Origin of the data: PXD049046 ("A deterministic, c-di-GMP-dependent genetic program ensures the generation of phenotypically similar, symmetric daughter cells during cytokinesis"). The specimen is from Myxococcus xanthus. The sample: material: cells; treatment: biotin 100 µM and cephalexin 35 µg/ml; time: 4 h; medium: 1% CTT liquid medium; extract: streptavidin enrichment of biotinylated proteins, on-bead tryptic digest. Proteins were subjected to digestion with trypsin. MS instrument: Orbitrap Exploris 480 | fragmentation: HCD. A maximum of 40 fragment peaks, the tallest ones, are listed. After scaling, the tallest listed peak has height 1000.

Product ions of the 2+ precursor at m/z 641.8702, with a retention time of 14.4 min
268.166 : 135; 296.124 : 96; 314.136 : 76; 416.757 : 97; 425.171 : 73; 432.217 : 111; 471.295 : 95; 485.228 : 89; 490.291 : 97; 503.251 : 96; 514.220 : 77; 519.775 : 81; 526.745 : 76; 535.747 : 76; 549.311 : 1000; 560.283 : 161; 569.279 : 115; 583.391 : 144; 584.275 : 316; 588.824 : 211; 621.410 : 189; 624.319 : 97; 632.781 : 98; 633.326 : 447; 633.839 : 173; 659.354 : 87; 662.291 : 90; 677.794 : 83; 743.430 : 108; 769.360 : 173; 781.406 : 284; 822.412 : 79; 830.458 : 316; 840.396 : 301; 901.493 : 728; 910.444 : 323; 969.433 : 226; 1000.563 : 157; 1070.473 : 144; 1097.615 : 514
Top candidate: GKPVASC[Carbamidomethyl]PVLVR [confident, 99%]
PTMs: carbamidomethylation on C7
Share of listed intensity explained: 40%
Cleavages seen: 6 of 11
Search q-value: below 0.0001
From protein: DUF2169 domain-containing protein (MXAN_2096, Q1DAJ9)
Peak labels: 268.166 is int PVA, 549.311 is y10++, 583.391 is y5, 743.430 is y6, 830.458 is y7, 901.493 is y8, 1000.563 is y9, 1097.615 is y10